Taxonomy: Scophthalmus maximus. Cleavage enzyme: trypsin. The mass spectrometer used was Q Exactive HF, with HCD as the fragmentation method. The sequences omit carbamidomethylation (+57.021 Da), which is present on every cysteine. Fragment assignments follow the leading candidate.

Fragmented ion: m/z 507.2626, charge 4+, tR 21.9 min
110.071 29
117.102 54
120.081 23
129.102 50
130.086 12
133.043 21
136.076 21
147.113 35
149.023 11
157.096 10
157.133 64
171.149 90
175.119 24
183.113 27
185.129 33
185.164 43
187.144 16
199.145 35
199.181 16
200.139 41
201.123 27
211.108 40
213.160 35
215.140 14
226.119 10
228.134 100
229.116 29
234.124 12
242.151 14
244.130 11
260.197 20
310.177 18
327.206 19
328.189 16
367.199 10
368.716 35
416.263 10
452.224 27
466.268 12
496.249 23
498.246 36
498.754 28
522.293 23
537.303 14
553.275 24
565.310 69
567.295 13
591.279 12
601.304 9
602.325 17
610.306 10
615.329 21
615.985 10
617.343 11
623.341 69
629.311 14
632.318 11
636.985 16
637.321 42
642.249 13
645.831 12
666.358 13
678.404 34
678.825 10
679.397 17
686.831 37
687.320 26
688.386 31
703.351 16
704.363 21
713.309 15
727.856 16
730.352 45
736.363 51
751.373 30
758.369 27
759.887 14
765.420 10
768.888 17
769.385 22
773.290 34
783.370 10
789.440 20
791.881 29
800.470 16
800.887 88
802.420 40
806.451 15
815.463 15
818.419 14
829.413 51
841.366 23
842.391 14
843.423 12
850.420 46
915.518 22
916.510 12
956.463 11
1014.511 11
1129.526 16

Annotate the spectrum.
- 147.113: y1
- 260.197: y2
- 615.329: y5
- 730.352: y6
- 1014.511: y9
- 1129.526: y10
- 629.311: y11²⁺
- 686.831: y12²⁺
- 736.363: y13²⁺
- 800.887: y14²⁺
- 850.420: y15²⁺
- 228.134: b2
- 327.206: b3
- 129.102: y1-H2O
- 130.086: y1-NH3
- 666.358: y6-CH4SO
- 498.754: y9-H2O²⁺
- 704.363: y13-CH4SO²⁺
- 727.856: y13-NH3²⁺
- 768.888: y14-CH4SO²⁺
- 791.881: y14-H2O²⁺
- 818.419: y15-CH4SO²⁺
- 211.108: b2-NH3
- 310.177: b3-NH3
- 537.303: b5-H2O
- 200.139: a2
- 328.189: VVE internal
- 110.071: immonium H
- 769.385: y14-CH4SO²⁺+i

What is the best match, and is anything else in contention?
VQVVEVDKDGNIDM(ox)AHLK
Confidence: 99%

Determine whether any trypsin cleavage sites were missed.
No cut occurred after K8, so the count is 1.

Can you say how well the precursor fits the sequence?
Calculation gives m/z 507.2623, hence an error of +0.6 ppm.

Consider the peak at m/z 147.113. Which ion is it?
Assignment for m/z 147.113: y1, i.e. the last residue (K), charge 1+.